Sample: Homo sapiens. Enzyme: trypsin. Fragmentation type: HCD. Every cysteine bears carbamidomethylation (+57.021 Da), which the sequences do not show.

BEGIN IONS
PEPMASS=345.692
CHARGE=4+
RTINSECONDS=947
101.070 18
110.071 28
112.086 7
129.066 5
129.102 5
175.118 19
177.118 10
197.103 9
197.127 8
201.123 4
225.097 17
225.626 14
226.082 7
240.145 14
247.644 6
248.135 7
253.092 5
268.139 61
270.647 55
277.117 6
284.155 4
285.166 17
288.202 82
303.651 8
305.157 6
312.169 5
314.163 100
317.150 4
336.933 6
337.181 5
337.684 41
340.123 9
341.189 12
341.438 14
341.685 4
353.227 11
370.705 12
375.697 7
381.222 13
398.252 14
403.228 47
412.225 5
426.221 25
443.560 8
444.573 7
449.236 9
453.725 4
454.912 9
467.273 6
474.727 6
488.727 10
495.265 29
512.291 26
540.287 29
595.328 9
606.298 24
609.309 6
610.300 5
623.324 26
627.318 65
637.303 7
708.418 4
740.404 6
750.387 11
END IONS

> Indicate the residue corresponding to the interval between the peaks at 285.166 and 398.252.
Observed 113.086, residue mass 113.084, matched to leucine or isoleucine (L/I).

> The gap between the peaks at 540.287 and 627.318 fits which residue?
The match is serine (S): gap 87.031, residue mass 87.032.

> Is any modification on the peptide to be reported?
No, none to report.

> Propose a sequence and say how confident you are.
{"QRLNQISHDIR": 0.99}

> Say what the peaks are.
a1 at 101.070, Imm-H at 110.071, Imm-R-NH3 at 112.086, y1 at 175.118, internal-SH-CO at 197.103, internal-IS at 201.123, internal-SH at 225.097, b4-H2O²⁺ at 247.644, b4-NH3²⁺ at 248.135, internal-HD at 253.092, b2-NH3 at 268.139, y4²⁺ at 270.647, b2 at 285.166, y2 at 288.202, y5-H2O²⁺ at 305.157, b5-NH3²⁺ at 312.169, y5²⁺ at 314.163, internal-SHD at 340.123, p-H2O⁴⁺ at 341.189, p-NH3⁴⁺ at 341.438, p-NH3⁴⁺+i at 341.685, y6²⁺ at 370.705, b3-NH3 at 381.222, b3 at 398.252, y3 at 403.228, b7-NH3²⁺ at 412.225, y7-NH3²⁺ at 426.221, b4-NH3 at 495.265, b4 at 512.291, y4 at 540.287, y5-H2O at 609.309, b5-NH3 at 623.324, y5 at 627.318, y6 at 740.404